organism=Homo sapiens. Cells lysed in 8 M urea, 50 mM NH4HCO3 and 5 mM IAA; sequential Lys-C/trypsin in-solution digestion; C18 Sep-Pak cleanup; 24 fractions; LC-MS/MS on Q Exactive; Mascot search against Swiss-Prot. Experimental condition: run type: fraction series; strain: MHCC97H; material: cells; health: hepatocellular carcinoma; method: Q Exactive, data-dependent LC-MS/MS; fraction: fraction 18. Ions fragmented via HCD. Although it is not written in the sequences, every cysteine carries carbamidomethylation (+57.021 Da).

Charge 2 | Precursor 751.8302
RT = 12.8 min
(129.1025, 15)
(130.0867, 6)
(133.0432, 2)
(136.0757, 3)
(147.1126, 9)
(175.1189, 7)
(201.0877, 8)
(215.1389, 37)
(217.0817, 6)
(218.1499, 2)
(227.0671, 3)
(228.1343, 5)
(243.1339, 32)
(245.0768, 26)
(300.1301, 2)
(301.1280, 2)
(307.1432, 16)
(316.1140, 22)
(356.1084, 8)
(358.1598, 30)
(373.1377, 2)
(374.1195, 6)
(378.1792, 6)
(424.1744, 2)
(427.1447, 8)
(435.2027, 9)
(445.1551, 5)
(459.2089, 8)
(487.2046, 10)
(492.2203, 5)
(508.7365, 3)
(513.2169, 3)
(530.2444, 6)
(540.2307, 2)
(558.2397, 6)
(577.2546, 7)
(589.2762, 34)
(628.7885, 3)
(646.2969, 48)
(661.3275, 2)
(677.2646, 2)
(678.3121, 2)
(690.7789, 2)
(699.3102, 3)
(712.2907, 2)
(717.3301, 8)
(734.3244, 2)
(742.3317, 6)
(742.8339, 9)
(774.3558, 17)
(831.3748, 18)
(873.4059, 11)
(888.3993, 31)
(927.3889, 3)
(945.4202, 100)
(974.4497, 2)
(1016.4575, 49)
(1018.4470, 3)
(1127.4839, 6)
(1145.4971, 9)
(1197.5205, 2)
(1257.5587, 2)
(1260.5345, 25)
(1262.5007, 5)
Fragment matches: 147.11 y1; 307.14 y2; 378.18 y3; 435.20 y4; 492.22 y5; 589.28 y6; 646.30 y7; 717.33 y8; 774.36 y9; 831.37 y10; 888.40 y11; 945.42 y12; 1016.46 y13; 508.74 y13++; 1145.50 y14; 1260.53 y15; 243.13 b2; 358.16 b3; 487.20 b4; 558.24 b5; 129.10 y1-H2O; 130.09 y1-NH3; 1127.48 y14-H2O; 540.23 b5-H2O; 215.14 a2; 459.21 a4; 530.24 a5; 201.09 internal-EA; 217.08 internal-ED-CO; 227.07 internal-ED-H2O; 245.08 internal-ED; 316.11 internal-DEA; 356.11 internal-EDE-H2O; 373.14 internal-DEAG; 374.12 internal-EDE; 445.16 internal-EDEA; 133.04 immonium C(cam)
Potential peptides:
1. LEDEAGGGGAGPGGACK: confident, 99%
Modified residues: only the fixed ones | Calculated mass: 1501.6467 Da | Precursor error: -0.6 ppm | Cleavages seen: 15 of 16 | Observed mass: 1501.646 Da